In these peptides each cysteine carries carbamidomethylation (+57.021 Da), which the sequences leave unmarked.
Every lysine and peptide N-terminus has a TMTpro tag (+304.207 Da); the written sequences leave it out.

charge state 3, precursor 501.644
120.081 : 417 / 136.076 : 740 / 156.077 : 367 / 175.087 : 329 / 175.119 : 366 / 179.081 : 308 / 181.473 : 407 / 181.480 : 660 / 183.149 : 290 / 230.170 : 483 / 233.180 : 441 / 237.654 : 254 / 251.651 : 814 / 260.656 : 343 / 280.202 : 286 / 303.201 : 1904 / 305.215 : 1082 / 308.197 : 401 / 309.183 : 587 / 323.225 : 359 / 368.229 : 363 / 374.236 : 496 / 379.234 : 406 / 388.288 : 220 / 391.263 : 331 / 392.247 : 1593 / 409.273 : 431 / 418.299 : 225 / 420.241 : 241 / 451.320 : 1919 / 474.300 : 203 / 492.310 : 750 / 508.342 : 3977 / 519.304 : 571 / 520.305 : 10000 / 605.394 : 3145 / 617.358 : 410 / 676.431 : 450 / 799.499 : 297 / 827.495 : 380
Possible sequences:
1. SQPPLAPGK [0.99]
Theoretical neutral mass: 1501.9114 Da
Backbone bonds with an ion: 7 of 8
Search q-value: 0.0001
Observed mass: 1501.910 Da
Order not fixed by the main ion series: P4-L5
Interpreted peaks:
120.081 : 417 ? / 136.076 : 740 ? / 156.077 : 367 ? / 175.087 : 329 ? / 175.119 : 366 ? / 179.081 : 308 ? / 181.473 : 407 ? / 181.480 : 660 ? / 183.149 : 290 ? / 230.170 : 483 ? / 233.180 : 441 ? / 237.654 : 254 ? / 251.651 : 814 ? / 260.656 : 343 ? / 280.202 : 286 ? / 303.201 : 1904 y3^2+ / 305.215 : 1082 cleaved tag / 308.197 : 401 int. PPL / 309.183 : 587 ? / 323.225 : 359 ? / 368.229 : 363 ? / 374.236 : 496 ? / 379.234 : 406 int. PPLA / 388.288 : 220 ? / 391.263 : 331 ? / 392.247 : 1593 b1 / 409.273 : 431 ? / 418.299 : 225 ? / 420.241 : 241 ? / 451.320 : 1919 y1 / 474.300 : 203 ? / 492.310 : 750 y7^2+ / 508.342 : 3977 y2 / 519.304 : 571 ? / 520.305 : 10000 b2 / 605.394 : 3145 y3 / 617.358 : 410 b3 / 676.431 : 450 y4 / 799.499 : 297 a5 / 827.495 : 380 b5

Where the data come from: Organisms in this study: Homo sapiens and Mus musculus. Sample conditions: run type: fraction series; material: hippocampus; tmt channels: wild type and Crbn knockout mice (4 each); fraction: 14. Protease: trypsin. The instrument in this experiment was Orbitrap Eclipse; ions were fragmented by HCD.